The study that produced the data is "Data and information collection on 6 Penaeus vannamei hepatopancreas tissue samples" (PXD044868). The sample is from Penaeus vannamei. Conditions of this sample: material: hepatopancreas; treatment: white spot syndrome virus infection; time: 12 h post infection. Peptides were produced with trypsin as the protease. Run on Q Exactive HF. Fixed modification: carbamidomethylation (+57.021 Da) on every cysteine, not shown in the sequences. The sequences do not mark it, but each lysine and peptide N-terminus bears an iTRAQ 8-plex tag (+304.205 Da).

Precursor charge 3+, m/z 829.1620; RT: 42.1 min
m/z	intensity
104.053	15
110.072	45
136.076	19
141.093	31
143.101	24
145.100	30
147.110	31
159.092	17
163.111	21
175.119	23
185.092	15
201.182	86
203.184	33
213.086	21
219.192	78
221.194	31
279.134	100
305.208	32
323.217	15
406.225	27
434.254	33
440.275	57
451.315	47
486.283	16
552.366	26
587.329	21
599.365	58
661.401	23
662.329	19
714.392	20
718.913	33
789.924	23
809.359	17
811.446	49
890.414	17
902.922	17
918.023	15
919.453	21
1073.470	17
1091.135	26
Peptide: EAGIKVDDVEGLVTK (90%)
Mods: only the fixed ones
Calculated monoisotopic mass: 2484.4567 Da
Matched intensity: 14%
Cleavages seen: 6 of 14
From protein: Electron transfer flavoprotein subunit beta (C7M84_007743, A0A3R7R0B0)
Organism: Penaeus vannamei
Peak identities: 451.315: y1 +K, 552.366: y2 +T, 434.254: b1 +E, 661.401: b7 2+, 718.913: b8 2+ +D, 918.023: b12 2+